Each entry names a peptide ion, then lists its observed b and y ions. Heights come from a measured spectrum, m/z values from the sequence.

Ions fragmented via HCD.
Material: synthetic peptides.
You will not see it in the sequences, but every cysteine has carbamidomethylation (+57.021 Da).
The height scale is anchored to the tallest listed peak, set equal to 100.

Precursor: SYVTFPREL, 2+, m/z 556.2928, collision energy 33
251.103	50 "b2"
331.187	2 "y5 2+"
350.171	7 "b3"
417.246	2 "y3"
451.219	3 "b4"
514.298	43 "y4"
661.367	33 "y5"
762.414	100 "y6"
861.483	61 "y7"

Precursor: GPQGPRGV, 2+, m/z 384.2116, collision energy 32
118.086	2 "y1"
155.081	24 "b2"
175.108	2 "y2"
283.140	5 "b3"
331.209	3 "y3"
340.162	2 "b4"
355.701	8 "y7 2+"
428.262	18 "y4"
485.283	100 "y5"
613.342	59 "y6"

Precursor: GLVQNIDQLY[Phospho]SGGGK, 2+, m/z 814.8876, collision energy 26
171.113	21 "b2"
261.156	33 "y3"
270.181	35 "b3"
398.240	8 "b4"
405.209	28 "y5"
512.283	6 "b5"
625.367	22 "b6"
648.239	25 "y6"
680.301	54 "y12 2+"
729.835	38 "y13 2+"
761.323	25 "y7"
889.382	8 "y8"
1004.408	100 "y9"
1117.493	39 "y10"
1231.535	60 "y11"
1359.594	6 "y12"

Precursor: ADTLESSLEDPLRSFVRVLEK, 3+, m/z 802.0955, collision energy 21
672.411	33 "y11 2+"
938.020	100 "y16 2+"
1002.542	100 "y17 2+"

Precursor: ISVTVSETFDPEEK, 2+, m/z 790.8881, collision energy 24
147.113	13 "y1"
201.123	19 "b2"
276.155	5 "y2"
300.192	5 "b3"
401.239	17 "b4"
500.308	10 "b5"
502.251	46 "y4"
617.278	7 "y5"
641.296	8 "y11 2+"
690.830	22 "y12 2+"
764.346	17 "y6"
865.394	28 "y7"
994.436	21 "y8"
1079.526	7 "b10"
1081.468	100 "y9"
1180.537	28 "y10"
1281.584	42 "y11"
1380.653	8 "y12"
1467.685	6 "y13"

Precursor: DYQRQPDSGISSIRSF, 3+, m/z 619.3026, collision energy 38
166.086	13 "y1"
253.118	4 "y2"
279.098	5 "b2"
346.162	1 "b5 2+"
394.688	1 "b6 2+"
407.156	1 "b3"
409.219	9 "y3"
452.201	1 "b7 2+"
522.303	15 "y4"
524.228	1 "b9 2+"
563.257	16 "b4"
609.336	27 "y5"
691.316	17 "b5"
696.367	100 "y6"
725.376	8 "y13 2+"
788.369	3 "b6"
789.405	12 "y14 2+"
809.452	8 "y7"
866.473	13 "y8"
903.396	15 "b7"
953.505	16 "y9"
990.428	3 "b8"
1047.449	25 "b9"
1068.532	4 "y10"
1160.533	1 "b10"
1165.585	3 "y11"

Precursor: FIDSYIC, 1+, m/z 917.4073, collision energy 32
179.048	96 "y1"
261.160	100 "b2"
292.133	98 "y2"
376.187	83 "b3"
455.196	10 "y3"
463.219	63 "b4"
626.282	32 "b5"
739.366	3 "b6"

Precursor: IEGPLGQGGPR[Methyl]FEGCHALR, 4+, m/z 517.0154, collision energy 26
243.134	28 "b2"
300.155	4 "b3"
357.179	1 "y6 2+"
457.563	2 "y12 3+"
500.249	2 "y13 3+"
519.256	19 "y14 3+"
556.951	8 "y15 3+"
589.302	29 "y16 3+"
608.309	100 "y17 3+"
628.819	3 "y10 2+"
651.323	7 "y18 3+"
657.330	5 "y11 2+"
685.841	26 "y12 2+"
749.870	13 "y13 2+"
778.381	54 "y14 2+"
834.923	17 "y15 2+"
883.449	2 "y16 2+"

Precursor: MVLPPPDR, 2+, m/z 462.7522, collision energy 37
175.119	64 "y1"
231.116	57 "b2"
242.629	34 "y4 2+"
290.146	3 "y2"
291.156	32 "y5 2+"
387.199	29 "y3"
484.251	85 "y4"
581.304	100 "y5"
694.388	25 "y6"
793.457	5 "y7"